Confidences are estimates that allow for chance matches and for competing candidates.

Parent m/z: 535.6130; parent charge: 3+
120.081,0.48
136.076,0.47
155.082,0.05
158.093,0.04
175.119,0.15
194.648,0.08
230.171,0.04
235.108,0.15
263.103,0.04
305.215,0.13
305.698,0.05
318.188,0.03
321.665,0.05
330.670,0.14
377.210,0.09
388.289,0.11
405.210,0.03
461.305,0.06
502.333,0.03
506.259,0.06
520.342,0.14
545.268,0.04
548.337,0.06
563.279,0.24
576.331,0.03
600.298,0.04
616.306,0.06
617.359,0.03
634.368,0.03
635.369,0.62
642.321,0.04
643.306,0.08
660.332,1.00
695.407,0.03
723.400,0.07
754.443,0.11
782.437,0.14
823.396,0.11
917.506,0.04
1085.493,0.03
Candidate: SK[TMTpro]DFYPGTTER
P(correct): 0.99
Mods: a TMTpro tag on K2 | Elemental formula: C65[13C]7H110N16[15N]2O23 | Intensity explained: 87% | Bond coverage: 8 of 10 | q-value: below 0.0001 | Neutral mass: 1603.817 Da | Order taken from the database: S1-K2, T9-E10
Assignments:
120.081,0.48 <imm(F)>
136.076,0.47 <imm(Y)>
155.082,0.05 <int PG>
158.093,0.04 <y1-NH3>
175.119,0.15 <y1>
194.648,0.08 <none>
230.171,0.04 <none>
235.108,0.15 <int DF-CO>
263.103,0.04 <int DF>
305.215,0.13 <tag ion>
305.698,0.05 <none>
318.188,0.03 <b3²⁺>
321.665,0.05 <y6-H2O²⁺>
330.670,0.14 <y6²⁺>
377.210,0.09 <none>
388.289,0.11 <none>
405.210,0.03 <y3>
461.305,0.06 <none>
502.333,0.03 <b2-H2O>
506.259,0.06 <y4>
520.342,0.14 <b2>
545.268,0.04 <y5-H2O>
548.337,0.06 <int K[TMTpro]D>
563.279,0.24 <y5>
576.331,0.03 <none>
600.298,0.04 <none>
616.306,0.06 <none>
617.359,0.03 <b3-H2O>
634.368,0.03 <none>
635.369,0.62 <b3>
642.321,0.04 <y6-H2O>
643.306,0.08 <y6-NH3>
660.332,1.00 <y6>
695.407,0.03 <int K[TMTpro]DF>
723.400,0.07 <none>
754.443,0.11 <a4>
782.437,0.14 <b4>
823.396,0.11 <y7>
917.506,0.04 <none>
1085.493,0.03 <y9>

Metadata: Origin (species): Mus musculus. Experimental condition: strain: Ts65Dn x B6C3F1 offspring; material: cerebral cortex synaptic fraction; extract: Triton-insoluble synaptic fraction. Protein digestion was performed with trypsin. Data were collected on Orbitrap Fusion.